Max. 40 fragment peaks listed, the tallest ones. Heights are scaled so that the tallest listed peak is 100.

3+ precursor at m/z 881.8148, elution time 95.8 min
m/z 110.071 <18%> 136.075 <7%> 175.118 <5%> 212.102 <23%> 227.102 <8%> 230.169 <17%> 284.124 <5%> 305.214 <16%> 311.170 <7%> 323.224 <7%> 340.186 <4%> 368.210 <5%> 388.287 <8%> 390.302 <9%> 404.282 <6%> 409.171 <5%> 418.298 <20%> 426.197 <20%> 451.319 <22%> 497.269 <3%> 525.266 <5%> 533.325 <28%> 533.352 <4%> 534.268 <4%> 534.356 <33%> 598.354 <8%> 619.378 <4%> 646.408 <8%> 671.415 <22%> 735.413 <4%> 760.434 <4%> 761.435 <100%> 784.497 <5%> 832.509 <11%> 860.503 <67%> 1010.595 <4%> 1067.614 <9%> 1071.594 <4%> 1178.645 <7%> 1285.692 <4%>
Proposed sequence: [+304.2071]-LDIDVPNVDVQGPELHM[+15.9949]K[+304.2071] 99%
PTMs: a TMTpro tag on the N-terminus, oxidation on M17 and a TMTpro tag on K18 | Explained intensity: 85% | Bond coverage: 10 of 17 | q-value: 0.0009 | Protein match: AHNAK nucleoprotein (Ahnak, E9Q616) | Order not shown by the fragments: P6-N7, V8-D9, V10-L15
Fragment ions: 110.071 (H immonium); 212.102 (int. PN); 227.102 (int. PE); 284.124 (int. GPE); 305.214 (tag ion); 311.170 (int. VPN); 340.186 (int. PEL); 368.210 (y3 2+); 390.302 (a1); 418.298 (b1); 426.197 (int. DVPN); 451.319 (y1); 525.266 (int. PNVDV); 533.325 (b2); 534.356 (y2-CH4SO); 598.354 (y2); 646.408 (b3); 671.415 (y3-CH4SO); 735.413 (y3); 761.435 (b4); 784.497 (y4-CH4SO); 832.509 (a5); 860.503 (b5); 1010.595 (y6-CH4SO); 1067.614 (y7-CH4SO); 1071.594 (b7); 1285.692 (b9)

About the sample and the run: The specimen is from Mus musculus. Experimental condition: material: chondrocytes; extract: total protein (unenriched); fraction: 12. Proteolysis: trypsin. The mass spectrometer was Orbitrap Fusion Lumos.